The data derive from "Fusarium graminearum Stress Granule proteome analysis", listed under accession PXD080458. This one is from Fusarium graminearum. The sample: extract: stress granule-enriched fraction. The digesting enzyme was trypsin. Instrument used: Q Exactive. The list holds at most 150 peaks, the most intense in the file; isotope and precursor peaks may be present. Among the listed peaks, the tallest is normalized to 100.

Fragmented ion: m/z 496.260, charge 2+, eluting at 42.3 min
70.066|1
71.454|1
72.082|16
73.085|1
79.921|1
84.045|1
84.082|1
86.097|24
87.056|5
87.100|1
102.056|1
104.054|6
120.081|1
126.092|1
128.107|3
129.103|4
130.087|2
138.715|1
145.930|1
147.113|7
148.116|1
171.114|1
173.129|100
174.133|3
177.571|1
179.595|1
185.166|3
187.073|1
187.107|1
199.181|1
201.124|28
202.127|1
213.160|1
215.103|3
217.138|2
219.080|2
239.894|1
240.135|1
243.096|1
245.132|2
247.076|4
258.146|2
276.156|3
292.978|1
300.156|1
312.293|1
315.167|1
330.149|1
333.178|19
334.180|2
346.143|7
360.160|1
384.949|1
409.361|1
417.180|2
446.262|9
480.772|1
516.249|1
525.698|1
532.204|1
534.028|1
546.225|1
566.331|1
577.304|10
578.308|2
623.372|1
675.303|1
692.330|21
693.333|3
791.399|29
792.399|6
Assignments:
147.11	y1 +K
276.16	y2 +E
333.18	y3 +G
446.26	y4 +I
577.30	y5 +M
692.33	y6 +D
791.40	y7 +V
201.12	b2 +SL
129.10	y1-H2O
130.09	y1-NH3
258.15	y2-H2O
315.17	y3-H2O
675.30	y6-NH3
173.13	a2
171.11	internal IG
185.17	internal LV-CO
187.07	internal GE
187.11	internal VD-CO
213.16	internal LV
215.10	internal VD
217.14	internal MI-CO
219.08	internal DM-CO
245.13	internal MI
247.08	internal DM
300.16	internal IGE
346.14	internal VDM
360.16	internal DMI
417.18	internal DMIG
72.08	Imm-V
84.05	Imm-E-H2O
84.08	Imm-K-NH3
86.10	Imm-L/I
102.06	Imm-E
104.05	Imm-M
73.09	Imm-V M+1
87.10	Imm-L/I M+1
148.12	y1 M+1
174.13	a2 M+1
202.13	b2 M+1
334.18	y3 M+1
578.31	y5 M+1
693.33	y6 M+1
792.40	y7 M+1
Putative peptide: SLVDMIGEK
Assignment confidence: high
Mods: none
Formula: C42H74N10O15S
Bonds covered: 7 of 8
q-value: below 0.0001
Measured neutral mass: 990.505 Da
Residues whose order the peaks leave open: S1-L2